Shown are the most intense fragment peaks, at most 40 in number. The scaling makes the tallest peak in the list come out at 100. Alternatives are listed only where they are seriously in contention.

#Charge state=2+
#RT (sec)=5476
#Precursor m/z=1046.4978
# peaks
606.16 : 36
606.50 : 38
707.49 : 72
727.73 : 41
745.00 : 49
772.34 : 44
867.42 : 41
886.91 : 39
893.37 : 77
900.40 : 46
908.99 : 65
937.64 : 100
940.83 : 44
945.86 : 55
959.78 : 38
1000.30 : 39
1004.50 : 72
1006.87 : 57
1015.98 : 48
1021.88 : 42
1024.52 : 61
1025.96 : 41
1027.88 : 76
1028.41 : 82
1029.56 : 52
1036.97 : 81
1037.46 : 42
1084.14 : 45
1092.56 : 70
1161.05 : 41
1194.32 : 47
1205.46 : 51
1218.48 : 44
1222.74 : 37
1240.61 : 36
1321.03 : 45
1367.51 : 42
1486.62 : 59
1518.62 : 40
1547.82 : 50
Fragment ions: 606.50 -> y6, 707.49 -> y7 +T, 893.37 -> y9 +GE, 1092.56 -> y11 +AQ, 1205.46 -> y12 +L, 1547.82 -> y16, 772.34 -> b8, 1000.30 -> b10 +DL, 1486.62 -> b15, 1037.46 -> parent-H2O 2+
Peptide call: WAEASGGLDLAQGETPAFSGK
Chance of being right: 90%
Modified residues: none; Elemental formula: C92H138N24O32; Monoisotopic mass: 2090.9909 Da; Error: -4.7 ppm; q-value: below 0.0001; Precursor neutral mass: 2090.981 Da

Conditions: Sampled organism(s): Prymnesium parvum. Lyophilized cells lysed in urea/SDS buffer, sonicated, reduced (DTT), alkylated (IAA), trypsin digested; nanoLC C18 (150 mm) 183-min gradient, Orbitrap Fusion positive mode, data-dependent HCD with ion-trap MS2. The sample: strain: 12B1; material: lyophilized cell pellet; extract: tryptic peptides (urea/SDS lysate). Peptides were generated by digestion with trypsin. Instrument used: Orbitrap Fusion. Fragmentation used: CID. The fragment scans are low resolution (about ±0.5 m/z).